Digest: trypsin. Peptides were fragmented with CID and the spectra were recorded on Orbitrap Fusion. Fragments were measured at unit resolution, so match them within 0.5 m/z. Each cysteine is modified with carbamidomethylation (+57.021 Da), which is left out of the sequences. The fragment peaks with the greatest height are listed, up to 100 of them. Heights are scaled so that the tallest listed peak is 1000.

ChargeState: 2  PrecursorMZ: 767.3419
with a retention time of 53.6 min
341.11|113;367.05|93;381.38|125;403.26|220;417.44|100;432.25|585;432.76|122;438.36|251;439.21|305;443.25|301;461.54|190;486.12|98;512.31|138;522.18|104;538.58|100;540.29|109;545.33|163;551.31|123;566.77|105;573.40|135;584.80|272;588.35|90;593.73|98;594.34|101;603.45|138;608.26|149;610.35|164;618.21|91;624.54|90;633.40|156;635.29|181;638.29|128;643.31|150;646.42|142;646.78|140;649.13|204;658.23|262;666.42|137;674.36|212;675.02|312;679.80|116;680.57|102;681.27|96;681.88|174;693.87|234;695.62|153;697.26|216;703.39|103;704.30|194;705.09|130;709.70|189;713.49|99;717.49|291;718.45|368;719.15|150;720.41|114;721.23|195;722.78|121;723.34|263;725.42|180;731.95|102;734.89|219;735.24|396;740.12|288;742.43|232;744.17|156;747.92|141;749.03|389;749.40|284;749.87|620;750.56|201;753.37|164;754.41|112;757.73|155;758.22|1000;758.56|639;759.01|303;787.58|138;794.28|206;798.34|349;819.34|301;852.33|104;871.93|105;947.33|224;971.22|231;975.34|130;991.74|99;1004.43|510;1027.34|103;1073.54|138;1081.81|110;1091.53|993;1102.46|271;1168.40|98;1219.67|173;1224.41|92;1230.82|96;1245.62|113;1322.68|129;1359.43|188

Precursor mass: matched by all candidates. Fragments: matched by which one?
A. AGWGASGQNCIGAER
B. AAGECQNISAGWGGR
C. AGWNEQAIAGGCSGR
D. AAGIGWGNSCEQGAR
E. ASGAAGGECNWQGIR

Answer: A
Compare the matched b and y ions: 15 for A, 4 for B, 7 for C, 4 for D and 4 for E.

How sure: 99%
Peak annotations: {"y4": 432.25, "b5": 443.25, "b6-H2O": 512.31, "y5": 545.33, "y12++": 610.35, "y13++": 703.39, "y14++": 731.95, "prec-H2O++": 758.22, "y7": 819.34, "y9": 1004.43, "y10": 1091.53, "b11": 1102.46, "y12": 1219.67}